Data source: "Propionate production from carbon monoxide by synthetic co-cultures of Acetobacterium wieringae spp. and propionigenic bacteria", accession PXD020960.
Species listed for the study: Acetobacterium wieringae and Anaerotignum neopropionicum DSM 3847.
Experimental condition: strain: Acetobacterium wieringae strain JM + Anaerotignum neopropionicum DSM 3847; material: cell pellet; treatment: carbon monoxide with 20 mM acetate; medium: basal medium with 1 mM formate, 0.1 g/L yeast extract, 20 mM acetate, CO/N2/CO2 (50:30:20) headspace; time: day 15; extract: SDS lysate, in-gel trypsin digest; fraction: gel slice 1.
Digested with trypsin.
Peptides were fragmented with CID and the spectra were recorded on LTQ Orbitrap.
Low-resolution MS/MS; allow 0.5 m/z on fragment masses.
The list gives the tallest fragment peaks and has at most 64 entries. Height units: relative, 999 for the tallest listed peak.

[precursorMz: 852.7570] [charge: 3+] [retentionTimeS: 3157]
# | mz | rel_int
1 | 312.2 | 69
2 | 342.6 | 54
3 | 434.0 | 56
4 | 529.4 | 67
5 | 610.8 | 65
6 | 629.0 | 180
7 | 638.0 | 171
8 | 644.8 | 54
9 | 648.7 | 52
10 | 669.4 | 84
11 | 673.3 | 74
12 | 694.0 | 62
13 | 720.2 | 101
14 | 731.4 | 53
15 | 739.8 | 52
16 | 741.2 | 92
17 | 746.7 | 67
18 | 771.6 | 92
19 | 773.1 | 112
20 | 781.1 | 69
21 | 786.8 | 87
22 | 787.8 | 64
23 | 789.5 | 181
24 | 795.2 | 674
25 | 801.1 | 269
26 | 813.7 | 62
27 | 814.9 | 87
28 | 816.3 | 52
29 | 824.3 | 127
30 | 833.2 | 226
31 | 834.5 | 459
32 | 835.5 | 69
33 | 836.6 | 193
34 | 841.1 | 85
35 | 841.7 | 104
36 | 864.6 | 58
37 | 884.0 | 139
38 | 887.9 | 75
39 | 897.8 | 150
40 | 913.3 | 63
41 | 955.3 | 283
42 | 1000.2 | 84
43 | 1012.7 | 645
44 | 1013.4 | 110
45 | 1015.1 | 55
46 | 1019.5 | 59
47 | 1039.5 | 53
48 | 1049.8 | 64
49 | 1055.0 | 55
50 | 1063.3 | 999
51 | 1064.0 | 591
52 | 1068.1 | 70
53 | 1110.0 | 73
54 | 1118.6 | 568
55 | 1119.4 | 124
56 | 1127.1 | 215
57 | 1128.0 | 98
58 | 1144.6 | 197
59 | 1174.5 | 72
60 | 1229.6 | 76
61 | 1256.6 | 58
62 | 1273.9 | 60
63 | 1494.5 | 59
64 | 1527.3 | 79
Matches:
1) VGFQTDDENFEESLKELIEVSK, probability 0.90
Formula: C112H174N26O42
Mass error: +8.3 ppm
Explained intensity: 34%
Cleavages seen: 8 of 21
Protein: Alanine racemase (alr, A0A136WFE8)
Location: 137-158
Observed mass: 2555.249 Da
Order not shown by the fragments: V1-G2, N9-E11, E12-K22
Ions assigned:
629.0: y11-H2O++
638.0: y11++
741.2: b13-H2O++ or b13-NH3++
801.1: y20+++
833.2: y14++
897.8: y15++
955.3: y16++
1012.7: y17++
1063.3: y18++
1127.1: y19++